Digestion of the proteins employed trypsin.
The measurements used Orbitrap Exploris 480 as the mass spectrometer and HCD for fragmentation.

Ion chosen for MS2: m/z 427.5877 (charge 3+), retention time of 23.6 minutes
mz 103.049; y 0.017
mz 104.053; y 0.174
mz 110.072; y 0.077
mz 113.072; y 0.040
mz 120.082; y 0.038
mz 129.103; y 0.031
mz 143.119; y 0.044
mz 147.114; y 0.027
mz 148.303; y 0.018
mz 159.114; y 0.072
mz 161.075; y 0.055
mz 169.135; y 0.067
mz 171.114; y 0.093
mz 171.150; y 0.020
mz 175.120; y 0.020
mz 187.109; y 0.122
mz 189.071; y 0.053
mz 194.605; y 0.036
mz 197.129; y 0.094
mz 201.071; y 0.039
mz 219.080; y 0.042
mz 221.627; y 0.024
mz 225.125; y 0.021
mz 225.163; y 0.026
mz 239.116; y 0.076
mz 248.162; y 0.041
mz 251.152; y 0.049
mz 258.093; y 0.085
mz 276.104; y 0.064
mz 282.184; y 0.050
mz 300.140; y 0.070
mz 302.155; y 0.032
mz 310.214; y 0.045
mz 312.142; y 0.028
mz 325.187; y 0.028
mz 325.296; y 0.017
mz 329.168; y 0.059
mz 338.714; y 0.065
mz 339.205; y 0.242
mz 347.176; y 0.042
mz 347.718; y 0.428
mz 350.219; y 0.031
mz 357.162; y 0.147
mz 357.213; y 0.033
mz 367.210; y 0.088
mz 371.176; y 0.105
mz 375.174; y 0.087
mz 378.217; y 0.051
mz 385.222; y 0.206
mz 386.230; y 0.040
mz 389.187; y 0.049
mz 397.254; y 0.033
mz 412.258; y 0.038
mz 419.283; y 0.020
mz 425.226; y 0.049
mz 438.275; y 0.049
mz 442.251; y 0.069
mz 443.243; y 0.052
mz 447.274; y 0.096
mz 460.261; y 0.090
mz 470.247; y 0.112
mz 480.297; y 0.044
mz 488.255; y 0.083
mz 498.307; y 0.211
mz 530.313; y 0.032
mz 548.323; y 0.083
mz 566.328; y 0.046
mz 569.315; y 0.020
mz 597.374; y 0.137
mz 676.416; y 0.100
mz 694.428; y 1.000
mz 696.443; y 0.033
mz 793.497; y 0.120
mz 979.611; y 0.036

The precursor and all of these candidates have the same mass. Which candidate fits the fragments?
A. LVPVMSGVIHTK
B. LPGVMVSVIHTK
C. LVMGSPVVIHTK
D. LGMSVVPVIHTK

(D)
Matches (b and y ions) = 6 for A, 5 for B, 9 for C and 13 for D.

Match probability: 99%
Fragment annotation: 147.114 [y1], 248.162 [y2], 385.222 [y3], 498.307 [y4], 597.374 [y5], 694.428 [y6], 347.718 [y6^2], 793.497 [y7], 397.254 [y7^2], 171.114 [b2], 302.155 [b3], 389.187 [b4], 488.255 [b5], 129.103 [y1-H2O], 367.210 [y3-H2O], 480.297 [y4-H2O], 676.416 [y6-H2O], 338.714 [y6-H2O^2], 339.205 [y6-NH3^2], 438.275 [y8-NH3^2], 371.176 [b4-H2O], 470.247 [b5-H2O], 569.315 [b6-H2O], 143.119 [a2], 460.261 [a5], 159.114 [int SV-CO], 161.075 [int GM-CO], 169.135 [int VP-CO], 187.109 [int SV], 189.071 [int GM], 197.129 [int VP], 201.071 [int MS-H2O], 219.080 [int MS], 239.116 [int HT], 251.152 [int IH], 258.093 [int GMS-H2O], 276.104 [int GMS], 310.214 [int PVI], 350.219 [int VIH], 375.174 [int GMSV], 447.274 [int PVIH], 548.323 [int PVIHT], 104.053 [Imm-M], 110.072 [Imm-H]